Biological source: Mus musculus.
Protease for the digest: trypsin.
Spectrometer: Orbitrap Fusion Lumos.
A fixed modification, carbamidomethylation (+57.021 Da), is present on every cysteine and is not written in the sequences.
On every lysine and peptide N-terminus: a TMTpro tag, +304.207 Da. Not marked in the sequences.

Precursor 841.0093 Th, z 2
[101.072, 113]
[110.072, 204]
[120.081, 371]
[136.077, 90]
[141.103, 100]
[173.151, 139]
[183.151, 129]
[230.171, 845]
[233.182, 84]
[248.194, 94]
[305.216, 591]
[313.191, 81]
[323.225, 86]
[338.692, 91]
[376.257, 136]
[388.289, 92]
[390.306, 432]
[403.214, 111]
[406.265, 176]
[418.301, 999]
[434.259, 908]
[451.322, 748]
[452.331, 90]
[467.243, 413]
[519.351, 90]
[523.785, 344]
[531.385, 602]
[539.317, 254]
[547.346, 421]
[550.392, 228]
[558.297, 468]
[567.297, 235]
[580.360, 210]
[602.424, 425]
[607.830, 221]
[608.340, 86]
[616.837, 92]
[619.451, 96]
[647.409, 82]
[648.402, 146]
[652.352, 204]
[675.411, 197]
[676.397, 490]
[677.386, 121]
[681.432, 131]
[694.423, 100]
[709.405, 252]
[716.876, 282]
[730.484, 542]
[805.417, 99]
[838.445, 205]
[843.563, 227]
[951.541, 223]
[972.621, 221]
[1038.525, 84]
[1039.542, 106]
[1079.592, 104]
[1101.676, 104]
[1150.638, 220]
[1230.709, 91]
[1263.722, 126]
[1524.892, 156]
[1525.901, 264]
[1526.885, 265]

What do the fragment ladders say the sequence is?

Precursor m/z = 841.0093, charge = 2+, neutral mass = 1680.004 Da.

The y ladder begins at 19.018 (water plus a proton) and is read from the C-terminus:
y1 451.322: +432.304 = K(+304.21)
y2 580.360: +129.038 = E
y3 709.405: +129.045 = E
y4 838.445: +129.040 = E
y5 951.541: +113.096 = L/I
y6 1079.592: +128.051 = Q
y7 1150.638: +71.046 = A
y8 1263.722: +113.084 = L/I
Interval from the last y ion to the full peptide (MH+): 417.29 = L/I with the terminal +304.21

b ladder, starting at 1.007 for a proton, read from the N-terminus:
b1 418.301: +417.294 = L/I with the terminal +304.21
b2 531.385: +113.084 = L/I
b3 602.424: +71.039 = A
b4 730.484: +128.060 = Q
b5 843.563: +113.079 = L/I
b6 972.621: +129.058 = E
b8 1230.709: +258.088 = tentatively E + E
Gap from the last b ion to MH+ - H2O: 432.29 = K(+304.21)

This spectrum was matched to LIAQLEEEK, which has a computed mass of 1679.995 Da. Caveat: nothing in these steps tells L from I.

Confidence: 99%
Interpreted peaks: 418.301 b1 | 451.322 y1 | 531.385 b2 | 305.216 whole tag | 730.484 b4 | 390.306 a1 | 602.424 b3 | 709.405 y3 | 567.297 y7-NH3++ | 843.563 b5 | 951.541 y5 | 972.621 b6 | 1150.638 y7 | 580.360 y2 | 838.445 y4 | 1263.722 y8 | 101.072 imm(Q) | 1079.592 y6 | 1230.709 b8 | 313.191 internal IAQ